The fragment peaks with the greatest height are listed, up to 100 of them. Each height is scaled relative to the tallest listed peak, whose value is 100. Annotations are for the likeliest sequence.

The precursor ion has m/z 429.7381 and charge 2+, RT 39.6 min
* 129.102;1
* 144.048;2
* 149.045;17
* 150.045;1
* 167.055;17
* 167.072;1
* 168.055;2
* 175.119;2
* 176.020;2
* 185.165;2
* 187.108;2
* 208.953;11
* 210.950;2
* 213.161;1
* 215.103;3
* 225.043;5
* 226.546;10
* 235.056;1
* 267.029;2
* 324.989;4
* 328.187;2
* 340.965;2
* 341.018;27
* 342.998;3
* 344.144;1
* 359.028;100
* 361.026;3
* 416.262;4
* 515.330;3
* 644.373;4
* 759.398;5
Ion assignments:
y1 175.119
a2 187.108
b2 215.103
b3 344.144
y4 416.262
y5 515.330
y6 644.373
y7 759.398
ID: VDEVGIAR (highly likely)
Modified residues: none | Error: +1.1 ppm | Matched intensity: 9% | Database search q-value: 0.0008 | Measured neutral mass: 857.462 Da | Peptide ends: one end was not made by the enzyme

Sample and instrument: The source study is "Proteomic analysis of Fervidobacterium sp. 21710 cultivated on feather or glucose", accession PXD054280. Sample details: organism: Fervidobacterium sp; strain: DSM 21710; genome: CP126500. Peptides were generated by digestion with trypsin. Mass spectrometer: Orbitrap Exploris 480.